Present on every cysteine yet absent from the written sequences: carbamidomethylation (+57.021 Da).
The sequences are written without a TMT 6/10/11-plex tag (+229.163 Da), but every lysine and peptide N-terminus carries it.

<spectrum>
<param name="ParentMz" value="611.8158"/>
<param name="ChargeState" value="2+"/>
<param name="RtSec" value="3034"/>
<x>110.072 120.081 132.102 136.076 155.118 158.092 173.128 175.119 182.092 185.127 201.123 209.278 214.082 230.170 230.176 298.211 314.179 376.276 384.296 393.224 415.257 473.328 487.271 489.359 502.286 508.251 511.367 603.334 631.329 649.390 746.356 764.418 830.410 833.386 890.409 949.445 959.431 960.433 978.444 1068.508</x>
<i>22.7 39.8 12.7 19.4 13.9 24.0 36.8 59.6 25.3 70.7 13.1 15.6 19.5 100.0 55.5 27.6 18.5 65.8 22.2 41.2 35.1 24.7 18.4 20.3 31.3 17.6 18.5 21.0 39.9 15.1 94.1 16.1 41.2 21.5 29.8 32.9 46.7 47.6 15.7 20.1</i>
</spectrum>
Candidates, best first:
#1 QELDDAFR - 99%
Theoretical neutral mass: 1221.6193 Da | Error: -1.8 ppm | Protein match: Serine/threonine-protein kinase MRCK alpha (CDC42BPA, Q5VT25) | Position in protein: 521-528
Fragment ions: 120.081 = imm. F, 158.092 = y1-NH3, 175.119 = y1, 230.170 = tag ion, 393.224 = y3, 487.271 = b2, 508.251 = y4, 830.410 = b5

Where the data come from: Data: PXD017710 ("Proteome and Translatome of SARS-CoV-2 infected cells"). The sample material stems from Homo sapiens. The sample: run type: fraction series; material: cells; fraction: 1. Proteins were cut into peptides with trypsin. Mass spectrometer: Q Exactive HF. Fragmentation method: HCD.